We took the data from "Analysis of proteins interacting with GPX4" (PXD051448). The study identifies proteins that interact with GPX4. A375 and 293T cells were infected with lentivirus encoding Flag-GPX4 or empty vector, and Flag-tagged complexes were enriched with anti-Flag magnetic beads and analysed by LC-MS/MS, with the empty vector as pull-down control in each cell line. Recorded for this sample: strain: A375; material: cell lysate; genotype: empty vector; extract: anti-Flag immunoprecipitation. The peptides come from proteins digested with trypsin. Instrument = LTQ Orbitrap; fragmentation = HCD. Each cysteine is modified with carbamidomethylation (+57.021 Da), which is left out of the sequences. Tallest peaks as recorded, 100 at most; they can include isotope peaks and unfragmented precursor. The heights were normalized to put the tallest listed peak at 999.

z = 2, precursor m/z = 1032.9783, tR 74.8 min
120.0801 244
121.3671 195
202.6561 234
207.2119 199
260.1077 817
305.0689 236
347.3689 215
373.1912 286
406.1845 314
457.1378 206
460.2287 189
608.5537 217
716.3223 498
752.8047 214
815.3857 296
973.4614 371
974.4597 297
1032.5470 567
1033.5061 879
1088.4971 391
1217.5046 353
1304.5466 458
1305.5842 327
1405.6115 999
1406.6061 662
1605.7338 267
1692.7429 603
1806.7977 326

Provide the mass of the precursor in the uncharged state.
Using (m/z − 1.00728) × 2, the mass is 2063.942 Da.

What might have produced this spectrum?
MQLSSLTSEDSAVYFCAR 99%

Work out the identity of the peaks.
406.1845 -> y3+; 716.3223 -> y5+; 815.3857 -> y6+; 973.4614 -> y8+; 1088.4971 -> y9+; 1217.5046 -> y10+; 1304.5466 -> y11+; 1405.6115 -> y12+; 1605.7338 -> y14+; 1692.7429 -> y15+; 260.1077 -> b2+; 373.1912 -> b3+; 460.2287 -> b4+; 120.0801 -> Imm-F; 974.4597 -> y8+ M+1; 1406.6061 -> y12+ M+1

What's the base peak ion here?
The ion at m/z 1405.6115 is y12+, corresponding to the last 12 residues (TSEDSAVYFCAR), charge 1+.

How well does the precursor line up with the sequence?
+6.2 ppm, based on a calculated m/z of 1032.9719.